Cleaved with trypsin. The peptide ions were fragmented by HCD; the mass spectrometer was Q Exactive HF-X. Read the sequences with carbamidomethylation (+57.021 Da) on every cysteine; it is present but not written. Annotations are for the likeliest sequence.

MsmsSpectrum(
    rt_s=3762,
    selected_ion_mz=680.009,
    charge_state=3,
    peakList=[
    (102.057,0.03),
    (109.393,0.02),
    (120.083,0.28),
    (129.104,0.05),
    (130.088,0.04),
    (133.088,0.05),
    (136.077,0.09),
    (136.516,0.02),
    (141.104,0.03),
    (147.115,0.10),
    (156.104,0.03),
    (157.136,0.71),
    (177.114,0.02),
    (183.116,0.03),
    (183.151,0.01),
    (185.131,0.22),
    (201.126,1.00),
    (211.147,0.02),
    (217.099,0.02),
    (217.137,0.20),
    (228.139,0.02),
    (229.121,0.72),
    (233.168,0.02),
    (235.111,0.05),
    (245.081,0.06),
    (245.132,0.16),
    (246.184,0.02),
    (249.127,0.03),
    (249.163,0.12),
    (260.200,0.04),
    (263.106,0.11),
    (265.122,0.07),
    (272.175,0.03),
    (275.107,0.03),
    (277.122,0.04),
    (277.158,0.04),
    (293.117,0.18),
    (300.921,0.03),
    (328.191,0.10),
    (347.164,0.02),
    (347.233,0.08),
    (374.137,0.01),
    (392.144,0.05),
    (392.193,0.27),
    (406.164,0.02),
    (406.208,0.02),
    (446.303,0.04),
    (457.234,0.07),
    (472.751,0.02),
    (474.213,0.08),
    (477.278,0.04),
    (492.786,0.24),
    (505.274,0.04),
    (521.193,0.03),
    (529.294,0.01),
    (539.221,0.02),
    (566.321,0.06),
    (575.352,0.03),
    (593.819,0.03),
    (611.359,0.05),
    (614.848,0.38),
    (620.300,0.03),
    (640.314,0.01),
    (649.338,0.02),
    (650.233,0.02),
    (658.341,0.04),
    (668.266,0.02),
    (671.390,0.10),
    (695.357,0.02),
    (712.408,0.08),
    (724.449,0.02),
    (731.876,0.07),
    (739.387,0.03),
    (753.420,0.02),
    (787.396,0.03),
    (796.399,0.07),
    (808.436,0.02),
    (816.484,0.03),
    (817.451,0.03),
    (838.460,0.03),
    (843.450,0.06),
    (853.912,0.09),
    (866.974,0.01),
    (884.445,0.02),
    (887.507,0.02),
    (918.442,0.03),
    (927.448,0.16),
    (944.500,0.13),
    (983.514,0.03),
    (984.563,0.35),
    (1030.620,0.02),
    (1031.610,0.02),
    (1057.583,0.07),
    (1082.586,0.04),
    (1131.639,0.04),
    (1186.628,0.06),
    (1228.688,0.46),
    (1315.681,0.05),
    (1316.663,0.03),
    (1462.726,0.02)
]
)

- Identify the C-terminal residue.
  K, lysine.

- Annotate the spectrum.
  a2 = 157.136, imm. F = 120.083, b2 = 185.131, y15++ = 927.448, y8 = 944.500, y1 = 147.115, y14++ = 853.912, y3 = 347.233, y6 = 712.408, y12++ = 731.876, y9 = 1057.583, y13++ = 796.399, y10 = 1186.628, y7 = 843.450, y11 = 1315.681, y1-H2O = 129.104, y1-NH3 = 130.088, y11++ = 658.341, y4 = 446.303, y2 = 260.200, y5 = 575.352, y13-H2O++ = 787.396, internal-DEFE = 521.193, imm. E = 102.057, y15-H2O++ = 918.442, y10++ = 593.819, internal-EFE = 406.164, y11-H2O++ = 649.338, internal-FDEF = 539.221, y8++ = 472.751, y9++ = 529.294

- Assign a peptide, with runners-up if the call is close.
  AIFDEFEELTMHEVSLK [99%]

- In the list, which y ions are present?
  y1, y2, y3, y4, y5, y6, y7, y8, y9, y10, y11, y12, y13, y14 and y15.